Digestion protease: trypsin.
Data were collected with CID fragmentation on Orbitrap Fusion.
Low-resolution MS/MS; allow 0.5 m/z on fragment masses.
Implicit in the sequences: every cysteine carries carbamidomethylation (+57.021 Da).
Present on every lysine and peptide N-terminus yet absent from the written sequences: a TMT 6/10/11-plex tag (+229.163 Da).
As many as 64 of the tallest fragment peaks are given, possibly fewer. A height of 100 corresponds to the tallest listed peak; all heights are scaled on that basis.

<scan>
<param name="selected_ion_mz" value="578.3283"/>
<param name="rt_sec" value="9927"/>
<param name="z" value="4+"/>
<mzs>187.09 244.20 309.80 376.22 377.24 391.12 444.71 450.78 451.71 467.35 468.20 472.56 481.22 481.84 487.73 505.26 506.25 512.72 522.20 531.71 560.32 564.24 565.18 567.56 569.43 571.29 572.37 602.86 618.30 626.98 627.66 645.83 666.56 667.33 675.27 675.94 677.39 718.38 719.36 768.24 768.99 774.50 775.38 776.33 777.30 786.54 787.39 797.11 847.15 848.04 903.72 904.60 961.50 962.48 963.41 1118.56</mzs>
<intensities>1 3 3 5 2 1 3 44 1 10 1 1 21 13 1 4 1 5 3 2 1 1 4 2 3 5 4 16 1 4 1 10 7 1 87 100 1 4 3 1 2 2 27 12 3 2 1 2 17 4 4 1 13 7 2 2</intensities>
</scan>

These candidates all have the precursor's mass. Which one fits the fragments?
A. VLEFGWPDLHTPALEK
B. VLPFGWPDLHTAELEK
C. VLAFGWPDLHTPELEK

A; VLEFGWPDLHTPALEK. Per candidate, the matched b and y ions number 20 for A, 6 for B and 8 for C.

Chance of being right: 99%
Peak assignments:
mz,ion
309.80,y3^2
376.22,y1
377.24,y1 13C
450.78,y10^3
481.22,b6^2
505.26,y2
506.25,y2 13C
531.71,y12^3
569.43,y8^2
571.29,b3
626.98,y9^2
675.27,y10^2
718.38,b4
775.38,b5
776.33,b5 13C
797.11,y12^2
847.15,b13^2
903.72,b14^2
961.50,b6
962.48,b6 13C